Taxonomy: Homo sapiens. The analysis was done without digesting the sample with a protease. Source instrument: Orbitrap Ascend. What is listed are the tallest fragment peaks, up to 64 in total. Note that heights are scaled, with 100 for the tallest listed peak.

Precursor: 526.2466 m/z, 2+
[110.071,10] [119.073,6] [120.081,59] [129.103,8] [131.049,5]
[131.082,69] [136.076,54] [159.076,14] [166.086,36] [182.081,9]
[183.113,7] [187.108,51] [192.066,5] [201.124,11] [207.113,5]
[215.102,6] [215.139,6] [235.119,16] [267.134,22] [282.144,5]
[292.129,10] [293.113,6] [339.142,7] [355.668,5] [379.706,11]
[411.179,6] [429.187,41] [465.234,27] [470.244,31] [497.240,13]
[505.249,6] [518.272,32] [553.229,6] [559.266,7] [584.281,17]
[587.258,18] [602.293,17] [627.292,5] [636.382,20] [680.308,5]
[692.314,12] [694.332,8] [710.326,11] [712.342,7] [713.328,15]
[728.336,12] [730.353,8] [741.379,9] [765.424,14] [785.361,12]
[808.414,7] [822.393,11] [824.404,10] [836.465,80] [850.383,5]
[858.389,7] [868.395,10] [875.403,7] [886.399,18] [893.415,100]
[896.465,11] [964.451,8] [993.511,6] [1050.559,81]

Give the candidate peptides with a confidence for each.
{"SAYQHPTTF": "99%"}

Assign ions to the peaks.
110.071,imm. H
120.081,imm. F
131.082,a2
136.076,imm. Y
159.076,b2
166.086,y1
235.119,HP internal
267.134,y2
292.129,YQ internal
429.187,YQH internal
465.234,y4
559.266,a5
584.281,y5-H2O
587.258,b5
602.293,y5
712.342,y6-H2O
713.328,y6-NH3
730.353,y6
785.361,b7
868.395,b8-H2O
875.403,y7-H2O
886.399,b8
893.415,y7
964.451,y8

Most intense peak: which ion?
The ion observed at m/z 893.415 is y7. It represents the last 7 residues (YQHPTTF), charge 1+.

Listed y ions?
y1, y2, y4, y5, y6, y7 and y8.

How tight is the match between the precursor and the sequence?
From the calculated m/z, 526.2458, an error of +1.5 ppm follows.

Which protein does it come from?
Glutamine and serine-rich protein 1 (QSER1, Q2KHR3), residues 59 to 67.